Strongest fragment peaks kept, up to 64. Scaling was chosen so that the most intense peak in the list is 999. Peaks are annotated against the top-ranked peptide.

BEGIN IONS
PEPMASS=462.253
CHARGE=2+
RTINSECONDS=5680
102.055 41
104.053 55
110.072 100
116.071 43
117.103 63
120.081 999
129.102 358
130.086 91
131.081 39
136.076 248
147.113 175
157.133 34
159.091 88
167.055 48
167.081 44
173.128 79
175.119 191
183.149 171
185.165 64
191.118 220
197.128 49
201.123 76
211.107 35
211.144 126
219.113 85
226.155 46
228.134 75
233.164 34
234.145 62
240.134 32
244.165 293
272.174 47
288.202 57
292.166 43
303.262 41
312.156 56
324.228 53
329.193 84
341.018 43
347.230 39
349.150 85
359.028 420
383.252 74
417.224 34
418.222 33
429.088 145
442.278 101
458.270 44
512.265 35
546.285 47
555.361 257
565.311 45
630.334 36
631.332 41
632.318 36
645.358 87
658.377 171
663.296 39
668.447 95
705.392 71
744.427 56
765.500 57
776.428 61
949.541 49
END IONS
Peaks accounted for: 120.081 (imm. F), 129.102 (y1-H2O), 244.165 (y2), 191.118 (a2), 147.113 (y1), 130.086 (y1-NH3), 219.113 (b2), 349.150 (internal NSF), 705.392 (y6), 776.428 (y7), 226.155 (y2-H2O)
ID: FANSFIPK
Match confidence: firm
Modified residues: none | Formula: C45H66N10O11 | Explained intensity: 37% | Bond coverage: 4 of 7 | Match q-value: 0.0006 | Species: Homo sapiens | Precursor neutral mass: 922.491 Da | Stretches of unproven order: N3-I6
Likely also present: SAPLLLPGR/2 at m/z 462.29, with 175.119 (y1), 329.193 (y3), 442.278 (y4), 555.361 (y5), 668.447 (y6), 765.500 (y7)

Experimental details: organism=Homo sapiens. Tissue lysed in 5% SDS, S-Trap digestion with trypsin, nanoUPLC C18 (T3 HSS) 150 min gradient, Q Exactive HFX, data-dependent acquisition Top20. Sample conditions: material: brain tissue; clinical group: idiopathic Parkinson's disease. The peptides result from digestion with trypsin. Fragmentation was carried out by HCD.